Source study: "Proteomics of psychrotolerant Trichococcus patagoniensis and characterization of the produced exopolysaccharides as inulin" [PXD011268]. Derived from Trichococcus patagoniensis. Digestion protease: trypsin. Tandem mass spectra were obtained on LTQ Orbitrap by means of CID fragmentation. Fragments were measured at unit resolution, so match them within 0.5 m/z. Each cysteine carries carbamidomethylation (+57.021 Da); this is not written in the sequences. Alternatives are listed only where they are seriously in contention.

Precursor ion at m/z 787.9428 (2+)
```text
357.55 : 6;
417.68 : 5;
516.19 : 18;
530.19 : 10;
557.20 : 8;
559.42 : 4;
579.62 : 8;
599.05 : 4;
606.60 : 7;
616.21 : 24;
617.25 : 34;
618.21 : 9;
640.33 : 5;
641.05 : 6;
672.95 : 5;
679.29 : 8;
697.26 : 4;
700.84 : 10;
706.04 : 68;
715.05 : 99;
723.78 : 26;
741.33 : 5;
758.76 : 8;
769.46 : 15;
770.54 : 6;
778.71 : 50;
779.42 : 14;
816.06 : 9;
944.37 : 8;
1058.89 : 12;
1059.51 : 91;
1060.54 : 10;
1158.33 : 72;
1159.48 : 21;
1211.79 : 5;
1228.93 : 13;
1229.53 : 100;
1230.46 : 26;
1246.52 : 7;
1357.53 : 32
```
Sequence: LAAFRQEQDVAKAK (prob. 0.99)
Theoretical neutral mass: 1573.8576 Da; Error: +8.5 ppm; Bonds covered: 8 of 13; Observed mass: 1573.871 Da; Order not shown by the fragments: L1-R5, Q6-E7
Explained peaks:
```text
357.55 : 6 n/a;
417.68 : 5 n/a;
516.19 : 18 y5+;
530.19 : 10 b9++;
557.20 : 8 n/a;
559.42 : 4 b5+;
579.62 : 8 b10++;
599.05 : 4 n/a;
606.60 : 7 n/a;
616.21 : 24 n/a;
617.25 : 34 n/a;
618.21 : 9 n/a;
640.33 : 5 n/a;
641.05 : 6 n/a;
672.95 : 5 n/a;
679.29 : 8 b12++;
697.26 : 4 n/a;
700.84 : 10 n/a;
706.04 : 68 n/a;
715.05 : 99 b13++;
723.78 : 26 n/a;
741.33 : 5 y7-H2O+;
758.76 : 8 n/a;
769.46 : 15 n/a;
770.54 : 6 n/a;
778.71 : 50 precursor-H2O++;
779.42 : 14 n/a;
816.06 : 9 b7+;
944.37 : 8 b8+;
1058.89 : 12 n/a;
1059.51 : 91 b9+;
1060.54 : 10 b9+ iso1;
1158.33 : 72 b10+;
1159.48 : 21 b10+ iso1;
1211.79 : 5 n/a;
1228.93 : 13 n/a;
1229.53 : 100 b11+;
1230.46 : 26 b11+ iso1;
1246.52 : 7 n/a;
1357.53 : 32 b12+
```